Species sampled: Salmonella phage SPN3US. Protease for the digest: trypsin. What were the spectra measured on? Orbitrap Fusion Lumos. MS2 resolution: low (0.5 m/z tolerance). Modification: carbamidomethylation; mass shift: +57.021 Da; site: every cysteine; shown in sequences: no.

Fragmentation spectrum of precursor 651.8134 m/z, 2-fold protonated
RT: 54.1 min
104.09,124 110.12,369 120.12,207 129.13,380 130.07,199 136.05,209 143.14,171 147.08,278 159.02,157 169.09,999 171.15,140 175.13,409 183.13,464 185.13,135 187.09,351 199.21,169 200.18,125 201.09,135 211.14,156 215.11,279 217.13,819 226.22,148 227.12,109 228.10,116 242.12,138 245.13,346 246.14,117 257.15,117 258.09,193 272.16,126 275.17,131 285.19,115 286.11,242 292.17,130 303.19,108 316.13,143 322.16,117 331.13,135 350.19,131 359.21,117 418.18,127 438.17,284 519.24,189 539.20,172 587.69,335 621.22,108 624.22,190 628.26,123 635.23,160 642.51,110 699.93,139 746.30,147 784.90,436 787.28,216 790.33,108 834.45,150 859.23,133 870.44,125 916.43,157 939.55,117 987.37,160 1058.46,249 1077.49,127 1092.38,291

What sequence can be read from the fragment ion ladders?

At charge 2+, a precursor m/z of 651.8134 gives a neutral mass of 1301.612 Da.

From a start of water plus a proton (19.018), the y ions read from the C-terminal end:
y1 147.08: +128.06 = K/Q
y2 275.17: +128.09 = K/Q
y3 438.17: +163.00 = Y
y4 624.22: +186.05 = W
y5 787.28: +163.06 = Y
y6 916.43: +129.15 = E
y7 987.37: +70.94 = A
y8 1058.46: +71.09 = A
From the last y ion to the intact peptide (MH+): 244.16 = a gap that could be D + E, or F + P, or L/I + M, or M(+15.99) + P

Starting from a proton (1.007), the b series reads from the N-terminus:
b2 245.13: +244.12 = a gap that could be D + E, or F + P, or L/I + M, or M(+15.99) + P
b3 316.13: +71.00 = A

Combined: [244.12 Da]AAEYWY(K/Q)(K/Q). These steps give only the mass of each gap.

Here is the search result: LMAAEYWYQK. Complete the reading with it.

244.12 = LM (calculated 244.125)
Its calculated mass is 1301.611 Da, and the precursor gives 1301.612.

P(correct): 0.99
Fragment ions: 147.08 is y1 +K, 275.17 is y2 +Q, 438.17 is y3 +Y, 624.22 is y4 +W, 787.28 is y5 +Y, 916.43 is y6 +E, 987.37 is y7 +A, 1058.46 is y8 +A, 245.13 is b2 +LM, 316.13 is b3 +A, 129.13 is y1-H2O, 257.15 is y2-H2O, 258.09 is y2-NH3, 217.13 is a2, 359.21 is a4, 104.09 is immonium M, 136.05 is immonium Y, 159.02 is immonium W